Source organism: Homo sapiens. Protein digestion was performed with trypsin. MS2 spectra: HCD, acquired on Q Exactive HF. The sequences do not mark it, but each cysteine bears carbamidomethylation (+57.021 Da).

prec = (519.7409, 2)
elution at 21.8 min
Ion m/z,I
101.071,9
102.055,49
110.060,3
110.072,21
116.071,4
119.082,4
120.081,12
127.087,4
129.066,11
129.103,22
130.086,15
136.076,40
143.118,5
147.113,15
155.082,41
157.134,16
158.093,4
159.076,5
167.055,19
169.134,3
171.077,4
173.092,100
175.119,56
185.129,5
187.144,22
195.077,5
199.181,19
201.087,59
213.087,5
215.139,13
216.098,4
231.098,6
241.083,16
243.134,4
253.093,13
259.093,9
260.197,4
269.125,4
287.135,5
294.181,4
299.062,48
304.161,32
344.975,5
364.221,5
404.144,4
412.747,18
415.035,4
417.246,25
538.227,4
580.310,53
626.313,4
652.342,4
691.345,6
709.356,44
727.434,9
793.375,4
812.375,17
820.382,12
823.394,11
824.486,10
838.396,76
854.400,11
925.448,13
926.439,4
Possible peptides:
  AEEEYLER (0.99)
Molecular formula: C44H67N11O18; Share of listed intensity explained: 56%; Bonds covered: 6 of 7; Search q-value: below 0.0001; Termini: one end was not made by the enzyme; Order not fixed by the main ion series: A1-E2
Assignments: 175.12 is y1 | 304.16 is y2 | 417.25 is y3 | 580.31 is y4 | 709.36 is y5 | 838.40 is y6 | 201.09 is b2 | 158.09 is y1-NH3 | 287.14 is y2-NH3 | 691.35 is y5-H2O | 820.38 is y6-H2O | 173.09 is a2 | 215.14 is internal LE-CO | 231.10 is internal EE-CO | 241.08 is internal EE-H2O | 243.13 is internal LE | 259.09 is internal EE | 102.06 is Imm-E | 136.08 is Imm-Y